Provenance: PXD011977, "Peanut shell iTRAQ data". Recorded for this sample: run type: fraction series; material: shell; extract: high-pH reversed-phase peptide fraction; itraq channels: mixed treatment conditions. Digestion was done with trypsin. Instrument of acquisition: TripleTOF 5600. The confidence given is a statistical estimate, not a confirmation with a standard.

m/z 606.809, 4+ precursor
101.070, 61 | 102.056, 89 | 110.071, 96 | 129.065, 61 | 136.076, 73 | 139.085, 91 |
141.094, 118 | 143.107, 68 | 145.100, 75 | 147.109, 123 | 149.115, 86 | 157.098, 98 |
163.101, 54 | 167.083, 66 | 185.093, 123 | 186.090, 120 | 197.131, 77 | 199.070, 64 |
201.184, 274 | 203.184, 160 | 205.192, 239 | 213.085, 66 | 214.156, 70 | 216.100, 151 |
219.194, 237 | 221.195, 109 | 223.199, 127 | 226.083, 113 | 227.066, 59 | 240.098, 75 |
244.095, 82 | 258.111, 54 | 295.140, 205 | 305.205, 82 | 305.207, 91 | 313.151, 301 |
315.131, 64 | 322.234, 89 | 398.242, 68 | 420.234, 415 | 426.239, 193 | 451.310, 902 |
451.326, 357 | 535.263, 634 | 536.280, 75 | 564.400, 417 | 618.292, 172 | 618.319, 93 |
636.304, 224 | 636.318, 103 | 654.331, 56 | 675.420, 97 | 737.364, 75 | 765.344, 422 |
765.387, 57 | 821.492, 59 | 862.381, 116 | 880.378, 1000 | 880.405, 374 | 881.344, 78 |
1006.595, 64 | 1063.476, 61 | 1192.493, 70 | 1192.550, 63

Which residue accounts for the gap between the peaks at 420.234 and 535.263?
Peak-to-peak difference 115.029; matches aspartate (D), residue mass 115.027.

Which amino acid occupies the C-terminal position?
Residue: lysine (K).

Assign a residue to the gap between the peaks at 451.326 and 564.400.
The step is 113.074; leucine or isoleucine (L/I) has residue mass 113.084 and matches it.

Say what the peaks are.
b5 (880.378) | b2 (535.263) | b4 (765.344) | y2 (564.400) | b1 (420.234) | y1 (451.326) | internal-PSQ (313.151) | internal-PSQ-H2O (295.140) | b3-H2O (618.292) | b5-H2O (862.381) | b3 (636.318) | y3-NH3 (675.420) | Imm-E (102.056) | internal-ANE (315.131) | y6 (1006.595) | b8 (1192.550) | Imm-Q (101.070) | y4 (821.492)

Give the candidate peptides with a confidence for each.
1. [iTRAQ8plex]-DDTEDPSQLIANEQLK[iTRAQ8plex], secure

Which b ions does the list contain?
b1, b2, b3, b4, b5 and b8.

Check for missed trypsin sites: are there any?
Missed cleavages: none.

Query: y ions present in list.
y1, y2, y4 and y6.